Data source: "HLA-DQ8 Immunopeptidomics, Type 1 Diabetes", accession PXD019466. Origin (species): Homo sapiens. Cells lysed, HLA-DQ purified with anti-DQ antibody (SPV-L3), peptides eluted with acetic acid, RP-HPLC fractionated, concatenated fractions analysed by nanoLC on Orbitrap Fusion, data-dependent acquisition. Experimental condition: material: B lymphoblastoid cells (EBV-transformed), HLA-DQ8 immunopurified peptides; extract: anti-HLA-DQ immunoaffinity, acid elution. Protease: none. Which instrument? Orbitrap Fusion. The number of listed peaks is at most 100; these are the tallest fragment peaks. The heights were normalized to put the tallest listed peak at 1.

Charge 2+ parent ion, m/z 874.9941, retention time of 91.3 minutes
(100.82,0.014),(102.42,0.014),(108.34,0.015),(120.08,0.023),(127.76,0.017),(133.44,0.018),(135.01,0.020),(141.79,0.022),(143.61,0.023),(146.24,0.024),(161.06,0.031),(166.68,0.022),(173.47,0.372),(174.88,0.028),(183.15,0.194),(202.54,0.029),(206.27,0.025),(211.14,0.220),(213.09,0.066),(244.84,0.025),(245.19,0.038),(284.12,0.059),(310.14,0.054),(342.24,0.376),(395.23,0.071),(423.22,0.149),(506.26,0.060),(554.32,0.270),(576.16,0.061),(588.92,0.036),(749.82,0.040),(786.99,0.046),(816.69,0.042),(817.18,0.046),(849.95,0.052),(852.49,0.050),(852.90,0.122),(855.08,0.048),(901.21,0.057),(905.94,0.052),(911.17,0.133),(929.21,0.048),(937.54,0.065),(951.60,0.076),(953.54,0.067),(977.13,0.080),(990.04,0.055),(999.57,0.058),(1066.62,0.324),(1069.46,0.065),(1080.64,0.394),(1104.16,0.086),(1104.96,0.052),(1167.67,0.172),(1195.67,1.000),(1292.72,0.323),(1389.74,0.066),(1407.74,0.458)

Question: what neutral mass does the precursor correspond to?
1747.974 Da, which is the difference m/z − 1.00728 multiplied by 2.

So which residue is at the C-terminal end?
Leucine or isoleucine, i.e. L/I.

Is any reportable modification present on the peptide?
No, there is none to report.

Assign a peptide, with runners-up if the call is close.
{"DPAVIRSLTLEPDPII": "99%"}

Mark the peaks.
183.15 [internal PI-CO], 211.14 [internal PI], 213.09 [b2], 245.19 [y2], 284.12 [b3], 310.14 [internal PDP], 342.24 [y3], 423.22 [internal PDPI], 554.32 [y5], 852.49 [b8], 953.54 [b9], 1066.62 [b10], 1167.67 [a11], 1195.67 [b11], 1292.72 [b12], 1389.74 [b13-H2O], 1407.74 [b13]

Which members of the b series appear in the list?
b2, b3, b8, b9, b10, b11, b12 and b13.